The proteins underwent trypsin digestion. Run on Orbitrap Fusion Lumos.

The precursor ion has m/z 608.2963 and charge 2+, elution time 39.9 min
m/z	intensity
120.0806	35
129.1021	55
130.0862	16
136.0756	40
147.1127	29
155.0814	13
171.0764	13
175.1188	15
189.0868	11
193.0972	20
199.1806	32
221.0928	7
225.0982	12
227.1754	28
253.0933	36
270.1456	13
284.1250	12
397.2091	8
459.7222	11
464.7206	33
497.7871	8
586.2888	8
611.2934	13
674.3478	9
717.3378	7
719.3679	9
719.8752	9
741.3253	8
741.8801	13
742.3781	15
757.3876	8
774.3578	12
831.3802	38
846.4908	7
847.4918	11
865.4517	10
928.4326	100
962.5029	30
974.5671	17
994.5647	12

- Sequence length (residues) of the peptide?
  The peptide has 10 residues.

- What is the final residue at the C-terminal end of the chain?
  Arginine [R].

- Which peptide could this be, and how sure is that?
  STVPGYYSWR
Est. probability: 99%
Alternatives: none

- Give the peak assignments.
  y(7) (928.4326), Imm-Y (136.0756), y(6) (831.3802), y(7)(2+) (464.7206), y(1) (175.1188), y(4) (611.2934), b(3)-H2O (270.1456), b(2)-H2O (171.0764), y(5) (774.3578), b(2) (189.0868)

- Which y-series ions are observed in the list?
  y1, y4, y5, y6 and y7.

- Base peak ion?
  m/z 928.4326 is labelled y(7), which refers to the last 7 residues (PGYYSWR), charge 1+.